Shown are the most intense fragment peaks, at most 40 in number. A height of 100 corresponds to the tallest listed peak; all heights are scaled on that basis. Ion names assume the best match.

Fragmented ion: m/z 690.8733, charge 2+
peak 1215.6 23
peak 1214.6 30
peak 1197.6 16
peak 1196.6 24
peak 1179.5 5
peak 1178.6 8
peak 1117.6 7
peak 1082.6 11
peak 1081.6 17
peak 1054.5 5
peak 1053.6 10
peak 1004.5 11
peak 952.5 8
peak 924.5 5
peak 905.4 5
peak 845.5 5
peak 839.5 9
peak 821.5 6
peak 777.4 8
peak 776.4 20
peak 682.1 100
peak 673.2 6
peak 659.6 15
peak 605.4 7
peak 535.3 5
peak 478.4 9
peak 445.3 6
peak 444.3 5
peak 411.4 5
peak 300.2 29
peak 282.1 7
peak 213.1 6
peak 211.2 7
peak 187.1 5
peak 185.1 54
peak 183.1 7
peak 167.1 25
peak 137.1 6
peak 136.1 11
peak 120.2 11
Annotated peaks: 120.2 [immonium F]; 167.1 [y1-H2O]; 185.1 [y1]; 282.1 [y2-H2O]; 300.2 [y2]; 444.3 [y7-H2O 2+]; 605.4 [b5]; 682.1 [precursor-H2O 2+]; 776.4 [y6]; 777.4 [y6 iso1]; 821.5 [b7-H2O]; 839.5 [b7]; 905.4 [y7]; 924.5 [a8]; 952.5 [b8]; 1004.5 [y8]; 1053.6 [a9]; 1081.6 [b9]; 1082.6 [b9 iso1]; 1117.6 [y9]; 1178.6 [b10-H2O]; 1196.6 [b10]; 1214.6 [y10]; 1215.6 [y10 iso1]
Call: R[+10.0083]PIVEFSLEDR[+10.0083]
Certainty: 99%
Modified residues: a heavy SILAC label on R1 and a heavy SILAC label on R11; Calculated monoisotopic mass: 1379.7312 Da; Error: +0.6 ppm; Share of listed intensity explained: 78%; Cleavages seen: 9 of 10; Precursor neutral mass: 1379.732 Da

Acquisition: Sample source (organism): Homo sapiens. Acquisition was done on Orbitrap Fusion. Fragment m/z values are accurate only to about 0.5.